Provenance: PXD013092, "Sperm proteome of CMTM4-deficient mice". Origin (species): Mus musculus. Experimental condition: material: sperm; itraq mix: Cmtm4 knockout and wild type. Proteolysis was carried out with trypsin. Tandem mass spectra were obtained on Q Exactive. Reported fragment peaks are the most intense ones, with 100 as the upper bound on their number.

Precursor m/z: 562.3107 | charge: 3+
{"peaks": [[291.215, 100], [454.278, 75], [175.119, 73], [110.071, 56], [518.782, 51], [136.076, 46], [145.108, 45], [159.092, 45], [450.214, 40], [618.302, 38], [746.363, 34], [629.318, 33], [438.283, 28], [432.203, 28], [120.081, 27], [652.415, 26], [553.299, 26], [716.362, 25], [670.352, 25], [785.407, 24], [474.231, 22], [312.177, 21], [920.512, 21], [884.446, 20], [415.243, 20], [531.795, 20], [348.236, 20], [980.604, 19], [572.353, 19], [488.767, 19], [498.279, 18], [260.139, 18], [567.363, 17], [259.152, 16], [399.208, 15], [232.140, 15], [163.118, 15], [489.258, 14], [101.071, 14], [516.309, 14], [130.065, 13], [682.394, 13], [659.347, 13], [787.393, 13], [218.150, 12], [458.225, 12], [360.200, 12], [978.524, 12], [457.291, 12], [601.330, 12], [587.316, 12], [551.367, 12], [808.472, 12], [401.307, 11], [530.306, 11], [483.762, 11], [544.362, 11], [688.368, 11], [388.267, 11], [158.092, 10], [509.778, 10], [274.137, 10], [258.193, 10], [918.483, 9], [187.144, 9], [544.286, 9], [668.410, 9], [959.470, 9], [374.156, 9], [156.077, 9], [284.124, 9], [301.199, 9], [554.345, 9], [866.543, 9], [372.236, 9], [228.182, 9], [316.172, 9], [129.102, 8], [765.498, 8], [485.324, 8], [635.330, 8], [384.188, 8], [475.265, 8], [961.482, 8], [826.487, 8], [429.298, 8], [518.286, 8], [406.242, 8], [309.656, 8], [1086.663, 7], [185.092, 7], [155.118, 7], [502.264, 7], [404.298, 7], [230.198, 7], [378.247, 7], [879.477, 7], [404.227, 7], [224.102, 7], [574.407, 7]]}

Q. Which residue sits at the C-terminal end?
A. Lysine, written K.

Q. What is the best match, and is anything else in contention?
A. [iTRAQ4plex]-SMSPAQLGTTIYK[iTRAQ4plex]
How sure: 0.99

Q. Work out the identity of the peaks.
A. [(291.215, "y1"), (454.278, "y2"), (567.363, "y3"), (668.410, "y4"), (826.487, "y6"), (232.140, "b1"), (450.214, "b3"), (618.302, "b5"), (746.363, "b6"), (808.472, "y6-H2O"), (432.203, "b3-H2O"), (384.188, "SPAQ internal"), (101.071, "imm(Q)"), (136.076, "imm(Y)"), (145.108, "tag ion")]

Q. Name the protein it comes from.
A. Succinate--CoA ligase [ADP/GDP-forming] subunit alpha, mitochondrial (Suclg1, Q9WUM5), residues 326 to 338.

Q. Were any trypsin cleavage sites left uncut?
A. No.

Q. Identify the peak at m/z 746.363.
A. The identity of the m/z 746.363 peak is b6: the first 6 residues (SMSPAQ), charge 1+.

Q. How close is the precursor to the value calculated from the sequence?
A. Calculated m/z: 562.3109; error: -0.4 ppm.